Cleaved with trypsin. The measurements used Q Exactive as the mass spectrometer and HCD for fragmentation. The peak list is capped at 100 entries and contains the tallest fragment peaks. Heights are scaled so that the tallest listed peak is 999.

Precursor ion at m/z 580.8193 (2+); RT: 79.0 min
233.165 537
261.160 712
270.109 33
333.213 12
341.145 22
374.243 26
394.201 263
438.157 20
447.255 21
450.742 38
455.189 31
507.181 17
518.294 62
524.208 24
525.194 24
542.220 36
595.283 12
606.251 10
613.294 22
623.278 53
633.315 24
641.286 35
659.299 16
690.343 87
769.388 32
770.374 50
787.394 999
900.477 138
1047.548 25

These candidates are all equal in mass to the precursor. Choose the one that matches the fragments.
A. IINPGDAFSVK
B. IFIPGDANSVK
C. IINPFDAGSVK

(B)

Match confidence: confident, 99%
Assignments: y3 +SVK = 333.213 | y4 +N = 447.255 | y5 +A = 518.294 | y6 +D = 633.315 | y7 +G = 690.343 | y8 +P = 787.394 | y8++ = 394.201 | y9 +I = 900.477 | y9++ = 450.742 | y10 +F = 1047.548 | b2 +IF = 261.160 | b3 +I = 374.243 | y8-H2O = 769.388 | y8-NH3 = 770.374 | a2 = 233.165 | int. PGD = 270.109 | int. PGDA = 341.145 | int. PGDAN = 455.189 | int. PGDANS = 542.220